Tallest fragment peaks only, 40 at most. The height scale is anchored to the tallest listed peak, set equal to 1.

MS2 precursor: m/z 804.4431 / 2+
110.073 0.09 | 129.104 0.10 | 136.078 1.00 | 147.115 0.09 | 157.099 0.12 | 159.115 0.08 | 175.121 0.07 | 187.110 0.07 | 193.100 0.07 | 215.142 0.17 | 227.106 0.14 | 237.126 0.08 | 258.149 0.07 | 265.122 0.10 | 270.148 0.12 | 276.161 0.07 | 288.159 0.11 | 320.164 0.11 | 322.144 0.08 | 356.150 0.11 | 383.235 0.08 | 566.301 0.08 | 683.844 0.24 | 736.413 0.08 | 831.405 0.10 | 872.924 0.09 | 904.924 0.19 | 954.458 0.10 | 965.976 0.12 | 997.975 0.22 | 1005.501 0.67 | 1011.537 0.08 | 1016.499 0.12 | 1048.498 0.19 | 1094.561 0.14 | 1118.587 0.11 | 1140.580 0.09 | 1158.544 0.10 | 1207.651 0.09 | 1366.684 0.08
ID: SVTIISDQYELIAR
Match confidence: highly likely
Next best: nothing close
Chemical formula: C71H118N18O24
Calculated mass: 1606.8566 Da
Precursor mass error: +9.3 ppm
Explained intensity: 30%
Bond coverage: 5 of 13
From protein: YitT family protein (RAK27_06710, A0AAW9K1I8)
Organism: Carnobacterium maltaromaticum
Residues the ladder does not order: S1-V2, S6-A13
Peaks accounted for:
110.073 0.09 "n/a" | 129.104 0.10 "n/a" | 136.078 1.00 "imm. Y" | 147.115 0.09 "n/a" | 157.099 0.12 "n/a" | 159.115 0.08 "a2" | 175.121 0.07 "y1" | 187.110 0.07 "b2" | 193.100 0.07 "n/a" | 215.142 0.17 "n/a" | 227.106 0.14 "n/a" | 237.126 0.08 "n/a" | 258.149 0.07 "n/a" | 265.122 0.10 "n/a" | 270.148 0.12 "b3-H2O" | 276.161 0.07 "n/a" | 288.159 0.11 "b3" | 320.164 0.11 "n/a" | 322.144 0.08 "n/a" | 356.150 0.11 "n/a" | 383.235 0.08 "b4-H2O" | 566.301 0.08 "n/a" | 683.844 0.24 "n/a" | 736.413 0.08 "n/a" | 831.405 0.10 "n/a" | 872.924 0.09 "n/a" | 904.924 0.19 "n/a" | 954.458 0.10 "n/a" | 965.976 0.12 "n/a" | 997.975 0.22 "n/a" | 1005.501 0.67 "n/a" | 1011.537 0.08 "n/a" | 1016.499 0.12 "n/a" | 1048.498 0.19 "n/a" | 1094.561 0.14 "y9" | 1118.587 0.11 "n/a" | 1140.580 0.09 "n/a" | 1158.544 0.10 "n/a" | 1207.651 0.09 "y10" | 1366.684 0.08 "n/a"
Probably mixed in: EIPEEFQAVYLDR, charge 2, m/z 804.91; its peaks: y4 566.30, y6 736.41, y8 1011.54, y9 1140.58, y11 1366.68

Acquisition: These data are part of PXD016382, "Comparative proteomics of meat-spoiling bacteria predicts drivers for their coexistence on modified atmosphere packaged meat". Experimental condition: material: bacterial cells; medium: meat simulation medium; time: exponential growth phase. Enzyme: trypsin. The spectra come from Q Exactive HF-X, and fragmentation was by HCD.